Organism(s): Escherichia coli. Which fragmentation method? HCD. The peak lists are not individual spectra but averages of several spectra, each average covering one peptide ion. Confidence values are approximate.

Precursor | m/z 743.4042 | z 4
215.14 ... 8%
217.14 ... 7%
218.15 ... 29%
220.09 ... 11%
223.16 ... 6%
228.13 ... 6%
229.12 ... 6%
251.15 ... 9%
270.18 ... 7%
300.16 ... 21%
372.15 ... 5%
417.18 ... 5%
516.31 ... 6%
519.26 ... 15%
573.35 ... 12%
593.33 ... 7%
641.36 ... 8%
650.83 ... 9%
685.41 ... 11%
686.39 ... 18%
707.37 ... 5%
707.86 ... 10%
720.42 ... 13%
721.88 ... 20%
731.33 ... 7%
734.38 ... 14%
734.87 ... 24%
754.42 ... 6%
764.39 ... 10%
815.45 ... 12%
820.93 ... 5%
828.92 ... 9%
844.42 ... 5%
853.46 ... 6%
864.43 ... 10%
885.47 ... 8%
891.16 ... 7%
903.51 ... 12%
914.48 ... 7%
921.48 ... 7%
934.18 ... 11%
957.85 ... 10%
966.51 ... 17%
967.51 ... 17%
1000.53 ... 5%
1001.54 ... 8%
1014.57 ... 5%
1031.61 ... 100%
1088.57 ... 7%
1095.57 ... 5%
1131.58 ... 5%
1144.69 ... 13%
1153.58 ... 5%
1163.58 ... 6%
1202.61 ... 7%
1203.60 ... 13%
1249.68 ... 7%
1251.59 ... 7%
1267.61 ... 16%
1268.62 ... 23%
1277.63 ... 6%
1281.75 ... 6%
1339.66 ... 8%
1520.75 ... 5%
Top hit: VAELNPDRLSVFNYAHLPTIFAAQRK
Match probability: 90%
Intensity explained: 32%
From protein: Oxygen-independent coproporphyrinogen III oxidase (hemN, P32131)
Location: 229-254
Stretches of unproven order: N5-S10, V11-F12, N13-A15, P18-I20, A22-K26
Fragment ions:
215.14 ... 8% ?
217.14 ... 7% ?
218.15 ... 29% ?
220.09 ... 11% ?
223.16 ... 6% ?
228.13 ... 6% ?
229.12 ... 6% ?
251.15 ... 9% ?
270.18 ... 7% ?
300.16 ... 21% b3
372.15 ... 5% ?
417.18 ... 5% ?
516.31 ... 6% y9(2+)
519.26 ... 15% ?
573.35 ... 12% y5
593.33 ... 7% ?
641.36 ... 8% ?
650.83 ... 9% ?
685.41 ... 11% ?
686.39 ... 18% ?
707.37 ... 5% ?
707.86 ... 10% ?
720.42 ... 13% y6
721.88 ... 20% ?
731.33 ... 7% ?
734.38 ... 14% ?
734.87 ... 24% ?
754.42 ... 6% ?
764.39 ... 10% ?
815.45 ... 12% y14(2+)
820.93 ... 5% ?
828.92 ... 9% ?
844.42 ... 5% ?
853.46 ... 6% y22(3+)
864.43 ... 10% ?
885.47 ... 8% ?
891.16 ... 7% y23(3+)
903.51 ... 12% ?
914.48 ... 7% ?
921.48 ... 7% ?
934.18 ... 11% y24(3+)
957.85 ... 10% y25(3+)
966.51 ... 17% ?
967.51 ... 17% ?
1000.53 ... 5% ?
1001.54 ... 8% ?
1014.57 ... 5% y9-17
1031.61 ... 100% y9
1088.57 ... 7% ?
1095.57 ... 5% b10
1131.58 ... 5% ?
1144.69 ... 13% y10
1153.58 ... 5% ?
1163.58 ... 6% ?
1202.61 ... 7% ?
1203.60 ... 13% ?
1249.68 ... 7% ?
1251.59 ... 7% ?
1267.61 ... 16% ?
1268.62 ... 23% ?
1277.63 ... 6% ?
1281.75 ... 6% y11
1339.66 ... 8% ?
1520.75 ... 5% ?